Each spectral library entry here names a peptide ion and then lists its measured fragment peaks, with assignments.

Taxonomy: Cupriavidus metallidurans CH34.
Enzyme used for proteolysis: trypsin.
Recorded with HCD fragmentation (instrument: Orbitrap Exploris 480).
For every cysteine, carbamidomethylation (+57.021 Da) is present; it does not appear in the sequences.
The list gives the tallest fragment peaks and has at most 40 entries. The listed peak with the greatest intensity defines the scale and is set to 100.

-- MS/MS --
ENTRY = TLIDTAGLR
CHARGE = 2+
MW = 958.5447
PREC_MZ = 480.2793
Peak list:
101.071 (9)
110.071 (5)
120.081 (13)
129.102 (13)
130.086 (5)
136.075 (5)
142.122 (4)
143.117 (6)
147.113 (7)
158.092 (5) y(1)-NH3
173.127 (3)
175.119 (20) y(1)
186.124 (3)
187.144 (100) a(2)
196.143 (4)
197.128 (5) b(2)-H2O
199.181 (20)
201.123 (5)
204.134 (10)
214.154 (3)
215.138 (29) b(2)
229.121 (5)
235.108 (4)
246.181 (3)
275.170 (5)
328.197 (3) y(3)-NH3
345.224 (3) y(3)
376.220 (4)
416.259 (5) y(4)
458.211 (3)
463.233 (6)
470.757 (4)
489.269 (4)
517.309 (31) y(5)
614.321 (5) y(6)-H2O
632.336 (38) y(6)
727.405 (3) y(7)-H2O
732.388 (17)
745.419 (55) y(7)
845.468 (4)
Assignment confidence: very high

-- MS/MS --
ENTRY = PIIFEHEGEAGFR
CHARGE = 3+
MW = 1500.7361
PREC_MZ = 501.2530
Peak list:
166.087 (16)
171.150 (9)
175.119 (37) y(1)
183.149 (100) a(2)
187.144 (29)
197.128 (9)
199.180 (16) int. II-CO
201.123 (13)
211.144 (32) b(2)
227.174 (15) int. II
233.165 (22)
235.110 (23)
249.097 (12) int. EH-H2O
253.095 (14)
267.109 (18) int. EH
359.240 (15)
369.202 (10) b(6)^2
414.177 (12) int. FEH
450.246 (24) y(4)
451.711 (36) y(8)^2
507.226 (21) y(9)-H2O^2
561.318 (11)
579.277 (11)
587.350 (12)
589.767 (22) y(10)^2
636.309 (60) y(6)
646.308 (16) y(11)^2
658.387 (15)
658.854 (12)
659.365 (14)
738.378 (12)
744.392 (10)
755.442 (56)
765.353 (43) y(7)
789.432 (19)
902.394 (33)
903.419 (11)
1031.468 (18) y(9)
1032.444 (13)
1178.520 (18) y(10)
Assignment confidence: very high

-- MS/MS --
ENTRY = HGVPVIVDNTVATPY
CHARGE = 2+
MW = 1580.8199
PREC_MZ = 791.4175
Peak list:
171.113 (4) int. VA
182.082 (3) y(1)
195.088 (11) b(2)
197.129 (3) int. VP
199.108 (5) int. TP
256.130 (3)
276.145 (9) b(3)-H2O
279.134 (100) y(2)
294.156 (18) b(3)
310.212 (4) int. PVI
313.115 (4)
351.719 (4) b(7)^2
380.181 (8) y(3)
398.204 (3)
433.207 (5) y(4)-H2O
490.276 (8) b(5)
507.772 (14) b(10)-H2O^2
511.252 (3)
516.776 (11) b(10)^2
524.305 (3) int. PVIVD
543.310 (4)
543.802 (3)
575.366 (3) a(6)
582.289 (3)
603.361 (13) b(6)
702.432 (11) b(7)
739.394 (3)
817.456 (9) b(8)
931.499 (5) b(9)
988.532 (3)
1014.536 (8) b(10)-H2O
1032.546 (12) b(10)
1113.599 (4) b(11)-H2O
1131.598 (5)
1132.620 (3)
1202.646 (8) b(12)
1259.685 (3)
1285.695 (8) b(13)-H2O
1286.682 (7) b(13)-NH3
1303.707 (7) b(13)
Assignment confidence: very high